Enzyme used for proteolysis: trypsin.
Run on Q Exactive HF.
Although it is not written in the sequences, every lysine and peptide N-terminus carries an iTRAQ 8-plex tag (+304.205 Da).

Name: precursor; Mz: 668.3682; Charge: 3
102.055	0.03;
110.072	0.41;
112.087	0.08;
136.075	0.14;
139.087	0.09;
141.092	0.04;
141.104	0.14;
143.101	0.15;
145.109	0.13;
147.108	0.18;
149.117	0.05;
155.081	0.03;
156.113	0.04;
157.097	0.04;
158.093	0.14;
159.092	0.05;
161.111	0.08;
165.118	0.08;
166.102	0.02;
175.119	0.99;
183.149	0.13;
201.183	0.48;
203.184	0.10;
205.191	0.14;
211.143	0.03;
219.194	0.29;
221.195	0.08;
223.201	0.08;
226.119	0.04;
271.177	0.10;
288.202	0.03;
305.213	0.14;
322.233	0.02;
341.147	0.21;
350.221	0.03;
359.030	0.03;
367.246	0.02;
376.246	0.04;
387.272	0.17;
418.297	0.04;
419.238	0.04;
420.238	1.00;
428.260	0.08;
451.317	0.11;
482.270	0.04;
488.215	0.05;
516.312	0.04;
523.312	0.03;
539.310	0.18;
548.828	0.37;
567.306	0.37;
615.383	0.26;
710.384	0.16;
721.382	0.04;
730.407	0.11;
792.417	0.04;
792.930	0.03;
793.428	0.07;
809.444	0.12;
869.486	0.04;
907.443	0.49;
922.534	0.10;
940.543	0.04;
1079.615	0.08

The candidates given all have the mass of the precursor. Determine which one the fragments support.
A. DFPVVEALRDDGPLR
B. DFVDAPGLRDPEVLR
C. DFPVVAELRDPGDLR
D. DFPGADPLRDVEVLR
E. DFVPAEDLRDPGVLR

Choice D, DFPGADPLRDVEVLR.

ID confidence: 99%
Annotation:
mz,ion
102.06,immonium E
112.09,immonium R-NH3
155.08,internal-PG
158.09,y1-NH3
175.12,y1
183.15,internal-PL-CO
211.14,internal-PL
226.12,internal-PGA
271.18,y2-NH3
288.20,y2
305.21,tag ion
341.15,internal-PGAD
367.25,internal-PLR
387.27,y3
420.24,b1
482.27,internal-DPLR
516.31,y4
539.31,a2
548.83,y9(2+)
567.31,b2
615.38,y5
710.38,y13-NH3(2+)
721.38,b4
730.41,y6
792.42,b5
869.49,y7-NH3
907.44,b6
1079.62,y9-NH3